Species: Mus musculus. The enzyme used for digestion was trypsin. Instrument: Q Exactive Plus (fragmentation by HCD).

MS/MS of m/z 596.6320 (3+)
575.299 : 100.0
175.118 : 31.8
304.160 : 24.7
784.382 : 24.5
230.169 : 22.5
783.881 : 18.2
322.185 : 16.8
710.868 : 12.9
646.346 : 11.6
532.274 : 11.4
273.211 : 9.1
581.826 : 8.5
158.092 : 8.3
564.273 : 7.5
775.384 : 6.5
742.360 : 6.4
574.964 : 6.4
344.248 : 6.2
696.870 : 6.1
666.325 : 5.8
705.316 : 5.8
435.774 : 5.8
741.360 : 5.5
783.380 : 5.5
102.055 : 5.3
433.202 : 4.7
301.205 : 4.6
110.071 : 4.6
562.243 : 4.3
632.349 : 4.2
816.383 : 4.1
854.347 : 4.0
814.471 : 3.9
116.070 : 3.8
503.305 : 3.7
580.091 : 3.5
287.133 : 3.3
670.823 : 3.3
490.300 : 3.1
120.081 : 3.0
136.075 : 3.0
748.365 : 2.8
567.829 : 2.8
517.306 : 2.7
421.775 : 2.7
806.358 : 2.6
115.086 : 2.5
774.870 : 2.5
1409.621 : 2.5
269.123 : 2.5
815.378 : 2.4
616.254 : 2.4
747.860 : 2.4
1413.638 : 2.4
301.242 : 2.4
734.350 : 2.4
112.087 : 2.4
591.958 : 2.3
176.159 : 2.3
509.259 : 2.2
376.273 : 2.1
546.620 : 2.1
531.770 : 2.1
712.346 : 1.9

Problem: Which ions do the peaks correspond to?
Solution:
175.118,y1
304.160,y2
433.202,y3
562.243,y4
854.347,y6
670.823,y8++
301.205,b1
158.092,y1-NH3
287.133,y2-NH3
734.350,b8-NH3++
273.211,a1
575.299,precursor-CH4SO+++
102.055,imm(E)
112.087,imm(R-NH3)
136.075,imm(Y)
230.169,intact tag

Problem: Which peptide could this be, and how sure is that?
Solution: [+229.1629]-AM[+15.9949]K[+229.1629]EYEEEER (0.99)